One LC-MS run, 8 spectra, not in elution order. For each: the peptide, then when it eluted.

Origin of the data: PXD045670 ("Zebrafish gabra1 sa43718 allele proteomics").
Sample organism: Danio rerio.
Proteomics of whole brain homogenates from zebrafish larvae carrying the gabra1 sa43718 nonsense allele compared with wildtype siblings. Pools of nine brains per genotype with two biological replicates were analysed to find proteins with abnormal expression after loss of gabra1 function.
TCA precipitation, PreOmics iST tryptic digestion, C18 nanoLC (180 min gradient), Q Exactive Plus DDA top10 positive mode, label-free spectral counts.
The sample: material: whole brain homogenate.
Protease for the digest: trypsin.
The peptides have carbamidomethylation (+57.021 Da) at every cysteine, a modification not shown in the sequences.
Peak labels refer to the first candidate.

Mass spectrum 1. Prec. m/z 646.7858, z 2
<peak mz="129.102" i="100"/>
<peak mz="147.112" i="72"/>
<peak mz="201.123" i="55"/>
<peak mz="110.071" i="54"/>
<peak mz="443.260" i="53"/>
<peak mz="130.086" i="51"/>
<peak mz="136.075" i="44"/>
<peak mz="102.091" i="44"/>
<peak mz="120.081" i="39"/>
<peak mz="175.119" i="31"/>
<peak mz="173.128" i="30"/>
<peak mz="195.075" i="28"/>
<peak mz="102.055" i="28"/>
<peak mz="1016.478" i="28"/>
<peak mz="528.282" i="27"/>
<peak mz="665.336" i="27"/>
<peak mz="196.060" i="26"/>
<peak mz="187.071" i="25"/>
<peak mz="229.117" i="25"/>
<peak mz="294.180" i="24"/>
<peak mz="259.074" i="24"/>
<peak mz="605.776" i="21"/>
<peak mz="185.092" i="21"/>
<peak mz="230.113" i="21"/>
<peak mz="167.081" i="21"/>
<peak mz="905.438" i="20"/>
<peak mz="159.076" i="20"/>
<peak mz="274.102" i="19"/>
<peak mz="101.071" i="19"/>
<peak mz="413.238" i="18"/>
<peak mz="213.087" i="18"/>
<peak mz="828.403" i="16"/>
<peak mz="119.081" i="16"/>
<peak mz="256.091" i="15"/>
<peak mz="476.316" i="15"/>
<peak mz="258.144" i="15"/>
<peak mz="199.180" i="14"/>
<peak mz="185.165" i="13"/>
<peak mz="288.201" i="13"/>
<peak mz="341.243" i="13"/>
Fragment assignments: y1 +K 147.112, y2 +F 294.180, y4 +SF 528.282, y5 +H 665.336, y6 +Y 828.403, y8 +ST 1016.478, y1-H2O 129.102, y1-NH3 130.086, b2-CH4SO 213.087, b2-H2O 259.074, a1 102.055, imm. H 110.071, imm. F 120.081, imm. Y 136.075
Sequence: EM(ox)STYHSFFK
Reliability: 99%
RT: 116.9 min

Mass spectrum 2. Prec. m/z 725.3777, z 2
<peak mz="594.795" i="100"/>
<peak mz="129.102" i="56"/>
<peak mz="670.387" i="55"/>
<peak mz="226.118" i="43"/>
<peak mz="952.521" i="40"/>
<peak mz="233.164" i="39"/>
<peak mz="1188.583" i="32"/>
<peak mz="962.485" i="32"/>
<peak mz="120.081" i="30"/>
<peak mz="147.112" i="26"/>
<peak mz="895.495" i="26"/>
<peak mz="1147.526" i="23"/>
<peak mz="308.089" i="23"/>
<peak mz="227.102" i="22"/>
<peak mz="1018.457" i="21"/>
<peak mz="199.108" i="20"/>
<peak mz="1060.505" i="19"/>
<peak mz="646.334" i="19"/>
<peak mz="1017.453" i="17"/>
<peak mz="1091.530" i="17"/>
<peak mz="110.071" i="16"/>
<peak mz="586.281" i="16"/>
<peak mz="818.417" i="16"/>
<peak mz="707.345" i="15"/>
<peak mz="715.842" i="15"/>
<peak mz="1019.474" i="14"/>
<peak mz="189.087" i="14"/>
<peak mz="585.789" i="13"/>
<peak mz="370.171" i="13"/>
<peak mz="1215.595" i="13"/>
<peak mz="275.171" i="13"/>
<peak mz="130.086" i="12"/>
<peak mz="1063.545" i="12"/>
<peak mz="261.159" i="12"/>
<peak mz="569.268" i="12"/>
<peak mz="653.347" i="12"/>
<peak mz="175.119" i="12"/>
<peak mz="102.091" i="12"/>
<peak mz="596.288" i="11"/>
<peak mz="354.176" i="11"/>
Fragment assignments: y1 +K 147.112, y3 +GA 275.171, y7 670.387, y9 +PQ 895.495, y10 +G 952.521, y13++ +PQQ 653.347, b4 370.171, y1-H2O 129.102, y1-NH3 130.086, y11-NH3 1063.545, PQQ internal 354.176
Sequence: SGPQQGPQPGQLGAK
Reliability: 99%
RT: 96.2 min

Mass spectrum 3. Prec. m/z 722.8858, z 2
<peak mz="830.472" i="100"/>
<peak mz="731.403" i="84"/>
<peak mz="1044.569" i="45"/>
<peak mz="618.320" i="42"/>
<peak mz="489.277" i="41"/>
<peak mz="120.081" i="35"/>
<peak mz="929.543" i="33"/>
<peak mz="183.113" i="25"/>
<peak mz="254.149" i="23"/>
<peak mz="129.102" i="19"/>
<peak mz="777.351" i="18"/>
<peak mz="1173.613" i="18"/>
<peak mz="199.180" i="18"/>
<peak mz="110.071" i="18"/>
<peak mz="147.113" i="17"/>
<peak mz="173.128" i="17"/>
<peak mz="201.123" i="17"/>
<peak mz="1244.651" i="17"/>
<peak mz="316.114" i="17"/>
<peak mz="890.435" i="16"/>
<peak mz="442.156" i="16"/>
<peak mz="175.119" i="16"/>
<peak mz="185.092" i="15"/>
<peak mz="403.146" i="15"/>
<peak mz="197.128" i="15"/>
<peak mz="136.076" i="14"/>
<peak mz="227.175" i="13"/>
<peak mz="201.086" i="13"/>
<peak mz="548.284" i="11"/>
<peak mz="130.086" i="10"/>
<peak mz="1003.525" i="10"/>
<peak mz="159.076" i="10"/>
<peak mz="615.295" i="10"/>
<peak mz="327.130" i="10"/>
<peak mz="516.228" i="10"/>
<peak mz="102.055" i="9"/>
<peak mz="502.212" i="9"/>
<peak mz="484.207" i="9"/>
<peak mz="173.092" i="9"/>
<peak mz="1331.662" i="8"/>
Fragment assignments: y1 +R 175.119, y5 489.277, y6 +E 618.320, y7 +L 731.403, y8 +V 830.472, y9 +V 929.543, y10 +D 1044.569, y11 +E 1173.613, y12 +A 1244.651, y13 +S 1331.662, b2 +LS 201.123, b5 +AED 516.228, b6 +V 615.295, b2-H2O 183.113, b3-H2O 254.149, a2 173.128, SA internal 159.076, AE-CO internal 173.092, AE internal 201.086, AED internal 316.114, SAED internal 403.146, imm. E 102.055
Sequence: LSAEDVVLEGSGLR
Reliability: 99%
RT: 164.6 min

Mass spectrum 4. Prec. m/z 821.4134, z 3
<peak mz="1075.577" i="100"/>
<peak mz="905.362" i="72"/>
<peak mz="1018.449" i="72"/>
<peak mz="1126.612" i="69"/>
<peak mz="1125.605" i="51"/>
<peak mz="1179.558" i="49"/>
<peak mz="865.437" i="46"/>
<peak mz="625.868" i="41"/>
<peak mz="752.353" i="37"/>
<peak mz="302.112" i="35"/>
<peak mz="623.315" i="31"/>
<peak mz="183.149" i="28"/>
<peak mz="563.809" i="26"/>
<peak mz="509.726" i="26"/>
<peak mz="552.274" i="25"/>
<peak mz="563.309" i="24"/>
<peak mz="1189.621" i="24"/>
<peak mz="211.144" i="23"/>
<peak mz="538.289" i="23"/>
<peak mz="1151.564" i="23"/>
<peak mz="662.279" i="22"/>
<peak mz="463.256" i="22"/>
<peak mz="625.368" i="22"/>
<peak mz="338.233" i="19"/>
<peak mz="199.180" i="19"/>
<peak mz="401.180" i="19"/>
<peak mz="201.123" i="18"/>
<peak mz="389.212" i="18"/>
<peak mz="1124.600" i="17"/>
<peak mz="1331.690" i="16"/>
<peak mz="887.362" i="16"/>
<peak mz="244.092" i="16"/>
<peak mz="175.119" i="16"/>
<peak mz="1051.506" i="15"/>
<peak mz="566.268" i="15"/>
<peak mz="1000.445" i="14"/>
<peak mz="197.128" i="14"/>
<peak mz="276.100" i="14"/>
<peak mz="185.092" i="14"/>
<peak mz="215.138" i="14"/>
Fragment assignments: y4 389.212, y5 +Y 552.274, y6 +A 623.315, y7 +E 752.353, y8 +L 865.437, y10 +PL 1075.577, y10++ 538.289, y11 +N 1189.621, y13 +AA 1331.690, b2 +M(ox)Q 276.100, b6 662.279, b8 +DQ 905.362, b9 +I 1018.449, y2-NH3 201.123, b8-H2O 887.362, b9-H2O 1000.445, PL-CO internal 183.149, PL internal 211.144, DQ internal 244.092
Sequence: M(ox)QGSLEDQIIAANPLLEAYGNAK
Reliability: 99%
RT: 174.7 min

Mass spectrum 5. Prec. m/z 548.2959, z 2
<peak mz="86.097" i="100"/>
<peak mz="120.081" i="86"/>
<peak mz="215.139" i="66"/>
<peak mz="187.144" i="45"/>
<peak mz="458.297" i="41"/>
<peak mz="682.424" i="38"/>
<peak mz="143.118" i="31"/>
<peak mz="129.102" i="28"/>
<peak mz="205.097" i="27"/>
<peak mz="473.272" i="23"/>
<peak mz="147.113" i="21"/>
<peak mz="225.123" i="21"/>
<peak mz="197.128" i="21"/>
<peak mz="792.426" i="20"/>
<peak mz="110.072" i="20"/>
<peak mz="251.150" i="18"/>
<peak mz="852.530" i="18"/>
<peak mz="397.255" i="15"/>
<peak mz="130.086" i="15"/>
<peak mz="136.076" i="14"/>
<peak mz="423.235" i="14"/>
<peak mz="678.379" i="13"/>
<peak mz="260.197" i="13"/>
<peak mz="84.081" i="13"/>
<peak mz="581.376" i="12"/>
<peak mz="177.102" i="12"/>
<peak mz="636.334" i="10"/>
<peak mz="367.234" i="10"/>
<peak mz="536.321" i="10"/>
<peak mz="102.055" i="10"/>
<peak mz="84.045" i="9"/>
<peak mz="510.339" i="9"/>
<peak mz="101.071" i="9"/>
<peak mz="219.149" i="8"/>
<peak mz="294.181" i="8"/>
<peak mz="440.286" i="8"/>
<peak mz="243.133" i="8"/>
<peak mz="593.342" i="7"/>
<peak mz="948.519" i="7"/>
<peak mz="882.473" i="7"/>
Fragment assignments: y1 +K 147.113, y2 +L 260.197, y4 +PT 458.297, y6 +GY 678.379, y7 +N 792.426, y9 +GV 948.519, b2 +FG 205.097, y1-H2O 129.102, y1-NH3 130.086, y4-H2O 440.286, a2 177.102, TL-CO internal 187.144, TL-H2O internal 197.128, TL internal 215.139, imm. K-NH3 84.081, imm. L/I 86.097, imm. F 120.081, imm. Y 136.076
Sequence: FGVNGYPTLK
Reliability: 99%
Probable second peptide in the scan: ELGITALHIK/2 at m/z 547.83, with b2 243.133, y3 397.255, y4 510.339, y5 581.376, y6 682.424, y8 852.530
RT: 143.5 min

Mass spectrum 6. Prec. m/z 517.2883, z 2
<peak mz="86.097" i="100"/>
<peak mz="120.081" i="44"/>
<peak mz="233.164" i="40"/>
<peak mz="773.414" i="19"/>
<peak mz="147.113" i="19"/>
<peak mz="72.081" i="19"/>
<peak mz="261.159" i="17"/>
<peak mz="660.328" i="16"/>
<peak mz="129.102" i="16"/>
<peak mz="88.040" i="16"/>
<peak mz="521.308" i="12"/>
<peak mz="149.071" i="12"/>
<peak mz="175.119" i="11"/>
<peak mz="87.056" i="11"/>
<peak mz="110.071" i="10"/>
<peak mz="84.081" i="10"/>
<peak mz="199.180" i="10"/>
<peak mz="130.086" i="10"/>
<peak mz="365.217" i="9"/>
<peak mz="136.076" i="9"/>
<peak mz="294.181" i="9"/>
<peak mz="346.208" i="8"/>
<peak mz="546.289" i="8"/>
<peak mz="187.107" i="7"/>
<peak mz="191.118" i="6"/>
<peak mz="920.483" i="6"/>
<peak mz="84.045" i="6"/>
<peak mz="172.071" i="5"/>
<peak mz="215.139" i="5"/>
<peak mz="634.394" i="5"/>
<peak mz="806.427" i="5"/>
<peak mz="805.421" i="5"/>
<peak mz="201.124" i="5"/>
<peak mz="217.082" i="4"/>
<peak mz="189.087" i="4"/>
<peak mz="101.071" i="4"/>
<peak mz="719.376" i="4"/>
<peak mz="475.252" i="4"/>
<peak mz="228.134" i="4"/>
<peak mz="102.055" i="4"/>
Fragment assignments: y1 +K 147.113, y4 +GAA 346.208, y5 +E 475.252, y6 +A 546.289, y7 +N 660.328, y8 +L 773.414, y9 +F 920.483, b2 +LF 261.159, y1-H2O 129.102, y1-NH3 130.086, y2-NH3 201.124, a2 233.164, LN internal 228.134, imm. E-H2O 84.045, imm. K-NH3 84.081, imm. L/I 86.097, imm. N 87.056, imm. E 102.055, imm. F 120.081
Sequence: LFLNAEGAAK
Reliability: 99%
RT: 126.7 min

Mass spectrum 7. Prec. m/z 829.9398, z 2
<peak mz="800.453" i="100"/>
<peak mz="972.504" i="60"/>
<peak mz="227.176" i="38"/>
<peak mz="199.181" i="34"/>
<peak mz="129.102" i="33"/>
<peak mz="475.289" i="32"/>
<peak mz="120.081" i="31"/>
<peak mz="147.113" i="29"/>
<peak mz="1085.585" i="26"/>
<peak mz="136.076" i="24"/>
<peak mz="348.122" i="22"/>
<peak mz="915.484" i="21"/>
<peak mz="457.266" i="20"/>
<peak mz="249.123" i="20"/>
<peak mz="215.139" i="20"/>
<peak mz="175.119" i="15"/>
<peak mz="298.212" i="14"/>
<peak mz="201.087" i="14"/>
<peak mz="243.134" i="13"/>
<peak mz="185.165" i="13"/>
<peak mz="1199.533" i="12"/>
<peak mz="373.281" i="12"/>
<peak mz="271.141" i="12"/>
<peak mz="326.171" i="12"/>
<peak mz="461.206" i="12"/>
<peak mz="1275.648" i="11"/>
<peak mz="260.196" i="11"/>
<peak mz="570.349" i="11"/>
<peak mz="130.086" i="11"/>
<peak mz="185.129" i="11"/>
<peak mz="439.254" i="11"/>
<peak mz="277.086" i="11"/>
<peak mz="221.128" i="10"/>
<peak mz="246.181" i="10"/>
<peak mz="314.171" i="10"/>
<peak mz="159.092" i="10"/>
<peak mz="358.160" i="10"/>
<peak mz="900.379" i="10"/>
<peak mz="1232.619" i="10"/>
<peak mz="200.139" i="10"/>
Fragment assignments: y1 +K 147.113, y2 +V 246.181, y4 +TQ 475.289, y7 +PLD 800.453, y8 +D 915.484, y9 +G 972.504, y10 +L 1085.585, y11 +M(ox) 1232.619, b2 +LL 227.176, b3 +A 298.212, y1-H2O 129.102, y1-NH3 130.086, a2 199.181, LA internal 185.129, AE internal 201.087, EM(ox) internal 277.086, LAE internal 314.171, DPL internal 326.171, AEM(ox) internal 348.122, LAEM(ox) internal 461.206
Sequence: LLAEM(ox)LGDPLDTQVK
Reliability: 99%
RT: 161.9 min

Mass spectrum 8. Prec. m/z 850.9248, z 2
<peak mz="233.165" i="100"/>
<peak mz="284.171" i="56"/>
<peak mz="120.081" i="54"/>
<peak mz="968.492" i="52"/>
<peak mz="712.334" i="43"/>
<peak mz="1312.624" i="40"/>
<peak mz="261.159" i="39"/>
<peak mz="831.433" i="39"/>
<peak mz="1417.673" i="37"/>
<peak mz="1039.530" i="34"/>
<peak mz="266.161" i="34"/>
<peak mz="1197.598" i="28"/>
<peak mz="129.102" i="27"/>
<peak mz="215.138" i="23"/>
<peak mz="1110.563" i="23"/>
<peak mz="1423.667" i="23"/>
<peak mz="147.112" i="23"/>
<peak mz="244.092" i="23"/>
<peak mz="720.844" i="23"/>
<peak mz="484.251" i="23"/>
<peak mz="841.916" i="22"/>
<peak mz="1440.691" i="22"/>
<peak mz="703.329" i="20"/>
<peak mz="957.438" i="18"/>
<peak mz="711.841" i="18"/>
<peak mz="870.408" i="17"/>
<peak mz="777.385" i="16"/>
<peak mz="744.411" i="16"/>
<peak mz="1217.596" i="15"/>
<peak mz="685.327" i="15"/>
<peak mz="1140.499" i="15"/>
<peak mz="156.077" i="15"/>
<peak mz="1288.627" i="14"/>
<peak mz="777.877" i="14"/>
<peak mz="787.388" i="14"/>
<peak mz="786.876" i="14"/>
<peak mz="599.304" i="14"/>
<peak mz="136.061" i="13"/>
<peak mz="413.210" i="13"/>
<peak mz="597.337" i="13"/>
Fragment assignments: y1 +K 147.112, y2 +H 284.171, y3 +E 413.210, y4 +A 484.251, y5 +L 597.337, y6 +F 744.411, y7 +S 831.433, y8 +H 968.492, y9 +A 1039.530, y10 +A 1110.563, y11 +S 1197.598, y11++ 599.304, y12 +D 1312.624, y13 +Q 1440.691, y13++ 720.844, y14++ +I 777.385, b2 +FI 261.159, b8 870.408, b9 +S 957.438, b11 +FL 1217.596, b12 +A 1288.627, b13 +E 1417.673, b14++ +H 777.877, y1-H2O 129.102, y2-H2O 266.161, y13-NH3 1423.667, y13-H2O++ 711.841, y13-NH3++ 712.334, a2 233.165, precursor-H2O++ 841.916, QD internal 244.092, imm. F 120.081
Sequence: FIQDSAAHSFLAEHK
Reliability: 99%
RT: 126.7 min